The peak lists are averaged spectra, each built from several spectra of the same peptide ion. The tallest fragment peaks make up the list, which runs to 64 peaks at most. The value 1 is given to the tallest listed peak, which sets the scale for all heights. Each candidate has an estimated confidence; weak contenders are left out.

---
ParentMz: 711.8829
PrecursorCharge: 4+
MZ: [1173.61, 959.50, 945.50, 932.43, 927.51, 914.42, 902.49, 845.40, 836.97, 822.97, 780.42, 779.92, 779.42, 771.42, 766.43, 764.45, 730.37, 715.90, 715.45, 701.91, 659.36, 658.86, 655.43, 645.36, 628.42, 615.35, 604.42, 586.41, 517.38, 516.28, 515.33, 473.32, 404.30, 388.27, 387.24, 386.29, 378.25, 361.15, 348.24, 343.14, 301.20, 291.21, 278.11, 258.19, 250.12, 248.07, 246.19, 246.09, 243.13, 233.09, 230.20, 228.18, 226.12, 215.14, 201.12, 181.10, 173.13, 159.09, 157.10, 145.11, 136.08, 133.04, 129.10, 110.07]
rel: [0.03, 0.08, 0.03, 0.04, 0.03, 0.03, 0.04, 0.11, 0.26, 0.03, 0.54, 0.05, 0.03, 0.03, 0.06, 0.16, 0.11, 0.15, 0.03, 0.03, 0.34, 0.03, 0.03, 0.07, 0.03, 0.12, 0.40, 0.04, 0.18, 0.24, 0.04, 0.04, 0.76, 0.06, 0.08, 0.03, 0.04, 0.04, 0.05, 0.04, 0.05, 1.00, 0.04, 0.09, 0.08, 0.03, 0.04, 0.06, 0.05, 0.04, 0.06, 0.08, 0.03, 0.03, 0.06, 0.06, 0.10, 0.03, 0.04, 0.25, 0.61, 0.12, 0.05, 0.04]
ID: [iTRAQ4plex]-LEEVDDSLK[iTRAQ4plex]LELMNYC[Carbamidomethyl]SLLK[iTRAQ4plex]
ID confidence: 99%
PTMs: an iTRAQ 4-plex tag on the N-terminus, an iTRAQ 4-plex tag on K9, carbamidomethylation on C16 and an iTRAQ 4-plex tag on K20
Elemental formula: C117[13C]9H210N27[15N]3O39S2
Theoretical neutral mass: 2843.5026 Da
Bonds covered: 18 of 19
Protein match: Serine-repeat antigen protein 5 (SERA5, Q9TY95)
Location: 430-449
Fragment ions: immonium C(cam) = 133.04, immonium Y = 136.08, tag ion = 145.11, SL-CO internal = 173.13, SL internal = 201.12, LE-CO internal = 215.14, a1 = 230.20, LE internal = 243.13, MN internal = 246.09, C[Carbamidomethyl]S internal = 248.07, NY-CO internal = 250.12, b1 = 258.19, NY internal = 278.11, y1 = 291.21, C[Carbamidomethyl]SL-H2O internal = 343.14, C[Carbamidomethyl]SL internal = 361.15, y2-H2O = 386.29, b2 = 387.24, y2 = 404.30, SLK[iTRAQ4plex] internal = 473.32, K[iTRAQ4plex]LE internal = 515.33, b3 = 516.28, y3 = 517.38, y4-H2O = 586.41, y4 = 604.42, b4 = 615.35, LK[iTRAQ4plex]LE internal = 628.42, b9++ = 659.36, b10++ = 715.90, b5 = 730.37, y5 = 764.45, b11-H2O++ = 771.42, b11++ = 780.42, b12++ = 836.97, b6 = 845.40, b13++ = 902.49, b7-H2O = 914.42, y6 = 927.51, b7 = 932.43, b14++ = 959.50

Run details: Derived from Plasmodium falciparum. The technique used to fragment the peptides was HCD.